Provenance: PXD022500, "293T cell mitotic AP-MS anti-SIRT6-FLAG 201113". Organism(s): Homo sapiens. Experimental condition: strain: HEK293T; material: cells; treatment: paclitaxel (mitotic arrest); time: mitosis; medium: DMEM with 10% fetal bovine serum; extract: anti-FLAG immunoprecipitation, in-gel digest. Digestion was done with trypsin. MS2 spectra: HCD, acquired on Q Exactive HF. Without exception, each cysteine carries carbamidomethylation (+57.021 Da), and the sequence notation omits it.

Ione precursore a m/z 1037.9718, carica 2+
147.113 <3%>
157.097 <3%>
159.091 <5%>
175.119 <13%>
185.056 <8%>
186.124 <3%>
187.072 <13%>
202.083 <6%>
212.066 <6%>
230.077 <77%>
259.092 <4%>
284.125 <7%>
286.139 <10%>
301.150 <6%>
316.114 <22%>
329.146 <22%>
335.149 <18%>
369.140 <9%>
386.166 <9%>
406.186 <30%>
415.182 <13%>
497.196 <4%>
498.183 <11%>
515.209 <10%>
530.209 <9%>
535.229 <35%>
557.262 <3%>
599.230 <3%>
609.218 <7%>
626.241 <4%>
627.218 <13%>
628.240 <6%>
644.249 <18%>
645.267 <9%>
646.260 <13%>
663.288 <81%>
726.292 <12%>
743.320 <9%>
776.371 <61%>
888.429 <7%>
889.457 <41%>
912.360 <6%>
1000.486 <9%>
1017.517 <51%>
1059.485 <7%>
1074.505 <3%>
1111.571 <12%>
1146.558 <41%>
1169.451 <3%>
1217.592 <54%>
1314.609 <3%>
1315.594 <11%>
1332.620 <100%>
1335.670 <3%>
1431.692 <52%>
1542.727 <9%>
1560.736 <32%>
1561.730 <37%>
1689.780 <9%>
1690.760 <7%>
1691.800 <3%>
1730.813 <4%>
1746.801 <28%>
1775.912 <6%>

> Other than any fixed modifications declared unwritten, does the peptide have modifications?
No, there is none to report.

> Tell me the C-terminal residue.
The residue is arginine (R).

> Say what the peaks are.
y1 +R at 175.119, y2 +C at 335.149, y3 +A at 406.186, y4 +E at 535.229, y5 +Q at 663.288, y6 +I at 776.371, y7 +L at 889.457, y8 +Q at 1017.517, y9 +E at 1146.558, y10 +A at 1217.592, y11 +D at 1332.620, y12 +V at 1431.692, y13 +E at 1560.736, y14 +E at 1689.780, y15 +G at 1746.801, b2 +DN at 230.077, b3 +V at 329.146, b4 +G at 386.166, b5 +E at 515.209, b6 +E at 644.249, b7 +V at 743.320, y5-NH3 at 646.260, y8-NH3 at 1000.486, y11-H2O at 1314.609, y11-NH3 at 1315.594, y13-H2O at 1542.727, b2-H2O at 212.066, b4-NH3 at 369.140, b5-H2O at 497.196, b5-NH3 at 498.183, b6-H2O at 626.241, b6-NH3 at 627.218, b7-NH3 at 726.292, b9-NH3 at 912.360, b11-NH3 at 1169.451, a2 at 202.083, a3 at 301.150, internal VG at 157.097, internal GE at 187.072, internal EE at 259.092, internal VGE at 286.139, internal GEE at 316.114, internal VGEE at 415.182, y13 iso1 at 1561.730

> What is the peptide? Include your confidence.
DNVGEEVDAEQLIQEACR
How sure: 98%

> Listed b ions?
b2, b3, b4, b5, b6 and b7.